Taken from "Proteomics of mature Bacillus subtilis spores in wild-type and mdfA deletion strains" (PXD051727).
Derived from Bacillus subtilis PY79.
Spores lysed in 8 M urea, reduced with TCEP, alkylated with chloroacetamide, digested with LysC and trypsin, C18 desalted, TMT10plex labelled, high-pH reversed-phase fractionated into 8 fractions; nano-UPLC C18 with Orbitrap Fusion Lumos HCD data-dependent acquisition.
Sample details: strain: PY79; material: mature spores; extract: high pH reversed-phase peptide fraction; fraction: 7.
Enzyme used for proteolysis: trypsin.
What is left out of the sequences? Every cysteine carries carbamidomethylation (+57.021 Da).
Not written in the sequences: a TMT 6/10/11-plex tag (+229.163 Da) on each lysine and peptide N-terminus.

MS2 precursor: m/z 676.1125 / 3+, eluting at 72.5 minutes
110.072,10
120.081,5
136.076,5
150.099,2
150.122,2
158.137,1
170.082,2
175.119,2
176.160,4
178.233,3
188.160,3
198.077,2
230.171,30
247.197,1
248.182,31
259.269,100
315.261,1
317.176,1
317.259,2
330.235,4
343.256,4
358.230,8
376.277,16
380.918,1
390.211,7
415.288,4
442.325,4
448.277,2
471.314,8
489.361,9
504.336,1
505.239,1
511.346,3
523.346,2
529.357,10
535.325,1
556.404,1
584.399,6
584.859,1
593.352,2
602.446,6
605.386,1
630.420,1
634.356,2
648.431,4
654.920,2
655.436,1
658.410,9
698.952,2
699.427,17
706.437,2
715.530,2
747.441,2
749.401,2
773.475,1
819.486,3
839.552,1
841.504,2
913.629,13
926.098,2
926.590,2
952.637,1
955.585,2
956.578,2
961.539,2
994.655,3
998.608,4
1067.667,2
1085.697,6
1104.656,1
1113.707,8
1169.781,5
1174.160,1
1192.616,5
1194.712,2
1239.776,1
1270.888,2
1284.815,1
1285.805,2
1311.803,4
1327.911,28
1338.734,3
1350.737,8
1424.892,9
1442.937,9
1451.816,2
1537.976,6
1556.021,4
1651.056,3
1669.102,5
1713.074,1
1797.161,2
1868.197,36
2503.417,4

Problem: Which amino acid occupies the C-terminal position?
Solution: K = lysine.

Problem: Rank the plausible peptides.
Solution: QLLDGKPTIIIK
Posterior probability: 0.99

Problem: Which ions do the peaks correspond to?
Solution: 376.28 -> y1 | 489.36 -> y2 | 602.45 -> y3 | 715.53 -> y4 | 913.63 -> y6 | 1270.89 -> y7 | 1327.91 -> y8 | 1442.94 -> y9 | 1556.02 -> y10 | 1669.10 -> y11 | 358.23 -> b1 | 471.31 -> b2 | 584.40 -> b3 | 699.43 -> b4 | 1113.71 -> b6 | 1311.80 -> b8 | 1424.89 -> b9 | 1537.98 -> b10 | 1651.06 -> b11 | 330.24 -> a1 | 556.40 -> a3 | 230.17 -> whole tag

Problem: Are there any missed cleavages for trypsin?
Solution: It has none.

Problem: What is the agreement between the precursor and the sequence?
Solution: Referenced to the computed m/z of 676.1130, the error is -0.7 ppm.

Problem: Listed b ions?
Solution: b1, b2, b3, b4, b6, b8, b9, b10 and b11.

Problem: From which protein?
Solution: UPF0702 transmembrane protein YrbG (yrbG, O32050), residues 88 to 99.